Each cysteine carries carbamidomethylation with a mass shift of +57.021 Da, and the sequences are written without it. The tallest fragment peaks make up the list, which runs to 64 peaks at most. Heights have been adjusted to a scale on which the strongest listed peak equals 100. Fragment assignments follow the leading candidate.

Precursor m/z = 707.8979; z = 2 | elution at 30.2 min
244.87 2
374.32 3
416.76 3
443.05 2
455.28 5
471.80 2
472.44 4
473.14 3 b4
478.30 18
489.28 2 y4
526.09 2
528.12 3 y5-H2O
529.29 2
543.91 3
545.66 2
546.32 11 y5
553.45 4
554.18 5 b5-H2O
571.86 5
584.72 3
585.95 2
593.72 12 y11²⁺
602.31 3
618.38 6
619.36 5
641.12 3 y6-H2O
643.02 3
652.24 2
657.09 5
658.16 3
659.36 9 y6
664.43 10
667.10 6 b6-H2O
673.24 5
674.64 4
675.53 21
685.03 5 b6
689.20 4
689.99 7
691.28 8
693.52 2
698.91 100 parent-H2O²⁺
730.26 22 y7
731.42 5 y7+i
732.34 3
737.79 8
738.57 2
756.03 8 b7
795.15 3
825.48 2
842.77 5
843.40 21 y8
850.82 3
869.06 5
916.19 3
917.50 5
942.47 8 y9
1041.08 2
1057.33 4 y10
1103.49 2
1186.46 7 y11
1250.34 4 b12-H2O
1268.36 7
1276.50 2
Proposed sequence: EVEDVLAIGDKVK
Match confidence: confident
Calculated mass: 1413.7715 Da
Bond coverage: 8 of 12
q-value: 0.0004
Species: Trichococcus patagoniensis
Precursor neutral mass: 1413.781 Da

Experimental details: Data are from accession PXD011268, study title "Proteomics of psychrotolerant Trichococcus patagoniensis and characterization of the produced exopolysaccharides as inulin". Sample species: Trichococcus patagoniensis. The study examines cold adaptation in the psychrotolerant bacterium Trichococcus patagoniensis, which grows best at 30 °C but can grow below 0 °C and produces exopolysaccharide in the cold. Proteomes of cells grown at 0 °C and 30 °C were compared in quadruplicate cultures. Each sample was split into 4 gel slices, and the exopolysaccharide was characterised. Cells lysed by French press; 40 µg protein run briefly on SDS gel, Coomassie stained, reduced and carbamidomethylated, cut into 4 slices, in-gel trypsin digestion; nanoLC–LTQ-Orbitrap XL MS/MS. Conditions of this sample: strain: DSM 18806T; material: cells; treatment: growth at 0 °C; extract: French press lysate, in-gel tryptic digest; fraction: gel slice b. Protease for the digest: trypsin. Fragmentation was done with CID. Low-resolution MS/MS; allow 0.5 m/z on fragment masses.